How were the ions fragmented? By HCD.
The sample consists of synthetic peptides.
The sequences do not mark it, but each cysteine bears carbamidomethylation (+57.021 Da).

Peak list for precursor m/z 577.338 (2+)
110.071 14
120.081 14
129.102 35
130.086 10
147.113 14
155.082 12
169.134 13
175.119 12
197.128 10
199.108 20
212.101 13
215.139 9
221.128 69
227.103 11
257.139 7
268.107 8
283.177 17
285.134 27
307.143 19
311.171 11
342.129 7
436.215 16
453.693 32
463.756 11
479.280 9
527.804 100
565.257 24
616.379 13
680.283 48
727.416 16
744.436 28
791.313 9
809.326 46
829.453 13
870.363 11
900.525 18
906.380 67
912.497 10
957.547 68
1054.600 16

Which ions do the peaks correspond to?
y1-H2O at 129.10, y1-NH3 at 130.09, y1 at 147.11, a2 at 169.13, b2 at 197.13, int. PGG at 212.10, a4 at 283.18, b4 at 311.17, y9++ at 479.28, y10++ at 527.80, y5 at 616.38, y6-NH3 at 727.42, y6 at 744.44, y8 at 900.53, y9 at 957.55, y10 at 1054.60

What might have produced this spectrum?
1. VPGGVQARLEK, 99%

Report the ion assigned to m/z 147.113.
Identity of m/z 147.113: y1 - the last residue (K), charge 1+.

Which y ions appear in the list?
y1, y5, y6, y8, y9 and y10.

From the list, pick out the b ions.
b2 and b4.

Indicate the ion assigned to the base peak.
m/z 527.804 is identified as y10++, representing the last 10 residues (PGGVQARLEK), charge 2+.